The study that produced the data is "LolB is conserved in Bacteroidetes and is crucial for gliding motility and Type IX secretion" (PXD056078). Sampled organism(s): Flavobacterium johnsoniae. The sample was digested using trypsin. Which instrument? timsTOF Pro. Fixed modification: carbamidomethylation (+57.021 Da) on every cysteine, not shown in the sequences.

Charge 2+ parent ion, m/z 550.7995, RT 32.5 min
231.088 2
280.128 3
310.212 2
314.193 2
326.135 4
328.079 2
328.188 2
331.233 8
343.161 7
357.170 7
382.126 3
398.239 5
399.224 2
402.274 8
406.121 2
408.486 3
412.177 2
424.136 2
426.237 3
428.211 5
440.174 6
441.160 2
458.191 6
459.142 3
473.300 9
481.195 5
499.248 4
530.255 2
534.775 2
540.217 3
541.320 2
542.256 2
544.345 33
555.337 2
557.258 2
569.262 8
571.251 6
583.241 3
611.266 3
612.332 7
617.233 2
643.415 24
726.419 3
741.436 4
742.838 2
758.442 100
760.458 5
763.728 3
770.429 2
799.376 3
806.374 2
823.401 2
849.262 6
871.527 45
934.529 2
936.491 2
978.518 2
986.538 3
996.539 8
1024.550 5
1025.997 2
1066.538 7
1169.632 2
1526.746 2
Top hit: NDIDVAAAALK
Estimated probability: 0.99
Close rivals: -
PTMs: none
Formula: C47H81N13O17
Calculated monoisotopic mass: 1099.5873 Da
Precursor error: -2.6 ppm
Explained intensity: 62%
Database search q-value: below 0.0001
Observed mass: 1099.584 Da
Order not shown by the fragments: A9-K11
Interpreted peaks: b3-NH3 = 326.135, int IDV = 328.188, y3 = 331.233, b3 = 343.161, int IDVA = 399.224, y4 = 402.274, b4-H2O = 440.174, b4-NH3 = 441.160, b4 = 458.191, y6 = 544.345, b5 = 557.258, b6-NH3 = 611.266, y7 = 643.415, y8 = 758.442, b9-H2O = 823.401, y9 = 871.527, b10-H2O = 936.491, y10 = 986.538